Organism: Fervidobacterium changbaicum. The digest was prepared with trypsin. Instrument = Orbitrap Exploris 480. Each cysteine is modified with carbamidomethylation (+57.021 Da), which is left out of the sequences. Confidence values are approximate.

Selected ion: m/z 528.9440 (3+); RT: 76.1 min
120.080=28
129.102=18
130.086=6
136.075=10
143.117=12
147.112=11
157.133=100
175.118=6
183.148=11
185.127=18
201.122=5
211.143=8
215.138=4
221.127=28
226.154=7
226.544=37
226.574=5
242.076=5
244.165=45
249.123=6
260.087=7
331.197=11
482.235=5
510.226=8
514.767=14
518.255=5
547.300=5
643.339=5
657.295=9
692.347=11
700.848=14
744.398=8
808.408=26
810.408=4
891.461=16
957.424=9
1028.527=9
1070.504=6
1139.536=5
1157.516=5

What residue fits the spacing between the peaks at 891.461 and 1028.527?
They sit 137.066 apart, and that matches histidine (H) (residue mass 137.059).

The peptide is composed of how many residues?
Residues: 14.

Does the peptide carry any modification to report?
No reportable modification.

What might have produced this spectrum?
AIDGSLHFWNLSPK
How sure: 99%

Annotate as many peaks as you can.
147.11  y1
244.17  y2
331.20  y3
744.40  y6
891.46  y7
1028.53  y8
514.77  y8++
643.34  y11++
700.85  y12++
185.13  b2
129.10  y1-H2O
130.09  y1-NH3
226.15  y2-H2O
692.35  y12-NH3++
157.13  a2
201.12  int. SL
242.08  int. DGS-H2O
260.09  int. DGS
120.08  immonium F

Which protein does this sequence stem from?
Peptide ABC transporter substrate-binding protein (CBS1_06675, A0ABX5QSF3), residues 479 to 492.

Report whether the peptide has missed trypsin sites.
The peptide contains none.

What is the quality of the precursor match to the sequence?
Calculated m/z: 528.9438; error: +0.3 ppm.